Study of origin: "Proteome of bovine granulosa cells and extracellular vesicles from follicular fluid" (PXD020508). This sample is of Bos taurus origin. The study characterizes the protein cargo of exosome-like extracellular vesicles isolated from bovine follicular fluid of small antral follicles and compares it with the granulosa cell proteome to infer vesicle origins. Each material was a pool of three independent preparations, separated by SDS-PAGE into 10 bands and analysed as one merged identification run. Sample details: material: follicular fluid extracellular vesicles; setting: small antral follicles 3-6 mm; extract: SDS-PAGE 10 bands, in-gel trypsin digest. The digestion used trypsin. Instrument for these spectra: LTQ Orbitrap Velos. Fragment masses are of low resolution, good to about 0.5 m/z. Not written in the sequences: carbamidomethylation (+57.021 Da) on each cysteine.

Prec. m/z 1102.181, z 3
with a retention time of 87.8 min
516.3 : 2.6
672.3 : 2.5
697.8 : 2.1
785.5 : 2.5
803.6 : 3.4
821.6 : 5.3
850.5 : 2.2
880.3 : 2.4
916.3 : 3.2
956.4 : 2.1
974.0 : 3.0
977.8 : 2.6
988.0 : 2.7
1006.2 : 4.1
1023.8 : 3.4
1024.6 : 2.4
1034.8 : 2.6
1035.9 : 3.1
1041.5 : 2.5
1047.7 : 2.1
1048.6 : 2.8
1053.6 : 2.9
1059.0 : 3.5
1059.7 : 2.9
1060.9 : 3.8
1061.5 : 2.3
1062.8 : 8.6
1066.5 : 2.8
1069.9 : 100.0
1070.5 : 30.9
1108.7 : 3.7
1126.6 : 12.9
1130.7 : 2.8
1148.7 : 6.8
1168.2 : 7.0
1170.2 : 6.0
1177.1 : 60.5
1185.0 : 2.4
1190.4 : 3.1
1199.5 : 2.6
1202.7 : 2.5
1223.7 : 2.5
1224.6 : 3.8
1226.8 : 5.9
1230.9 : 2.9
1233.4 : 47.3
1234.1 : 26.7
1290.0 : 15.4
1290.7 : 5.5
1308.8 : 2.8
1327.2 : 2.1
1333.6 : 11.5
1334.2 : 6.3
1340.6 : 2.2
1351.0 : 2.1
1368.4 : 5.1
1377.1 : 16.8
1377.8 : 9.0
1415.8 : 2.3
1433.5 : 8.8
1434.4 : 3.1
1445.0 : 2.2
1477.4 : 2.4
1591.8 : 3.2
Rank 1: STYSLSSILTLPSSEYQSHDAYTCE[Methyl]VSHK
Probability: 0.20
Lower-ranked matches: STYSLSSILTLPSSEYQSHD[Methyl]AYTCEVSHK (confidence 0.05)
Same sequence; the site is what is uncertain.
Peak identities (top candidate):
516.3 : 2.6 unassigned
672.3 : 2.5 unassigned
697.8 : 2.1 unassigned
785.5 : 2.5 unassigned
803.6 : 3.4 unassigned
821.6 : 5.3 unassigned
850.5 : 2.2 unassigned
880.3 : 2.4 unassigned
916.3 : 3.2 unassigned
956.4 : 2.1 unassigned
974.0 : 3.0 unassigned
977.8 : 2.6 unassigned
988.0 : 2.7 unassigned
1006.2 : 4.1 unassigned
1023.8 : 3.4 unassigned
1024.6 : 2.4 unassigned
1034.8 : 2.6 unassigned
1035.9 : 3.1 unassigned
1041.5 : 2.5 b19 2+
1047.7 : 2.1 unassigned
1048.6 : 2.8 unassigned
1053.6 : 2.9 b10
1059.0 : 3.5 unassigned
1059.7 : 2.9 unassigned
1060.9 : 3.8 unassigned
1061.5 : 2.3 unassigned
1062.8 : 8.6 unassigned
1066.5 : 2.8 unassigned
1069.9 : 100.0 y18 2+
1070.5 : 30.9 unassigned
1108.7 : 3.7 y9
1126.6 : 12.9 y19 2+
1130.7 : 2.8 unassigned
1148.7 : 6.8 b11-H2O
1168.2 : 7.0 unassigned
1170.2 : 6.0 unassigned
1177.1 : 60.5 y20 2+
1185.0 : 2.4 unassigned
1190.4 : 3.1 unassigned
1199.5 : 2.6 unassigned
1202.7 : 2.5 unassigned
1223.7 : 2.5 y10
1224.6 : 3.8 unassigned
1226.8 : 5.9 unassigned
1230.9 : 2.9 unassigned
1233.4 : 47.3 y21 2+
1234.1 : 26.7 unassigned
1290.0 : 15.4 y22 2+
1290.7 : 5.5 unassigned
1308.8 : 2.8 unassigned
1327.2 : 2.1 unassigned
1333.6 : 11.5 y23 2+
1334.2 : 6.3 unassigned
1340.6 : 2.2 unassigned
1351.0 : 2.1 unassigned
1368.4 : 5.1 unassigned
1377.1 : 16.8 y24 2+
1377.8 : 9.0 unassigned
1415.8 : 2.3 unassigned
1433.5 : 8.8 y25 2+
1434.4 : 3.1 unassigned
1445.0 : 2.2 unassigned
1477.4 : 2.4 y26 2+
1591.8 : 3.2 unassigned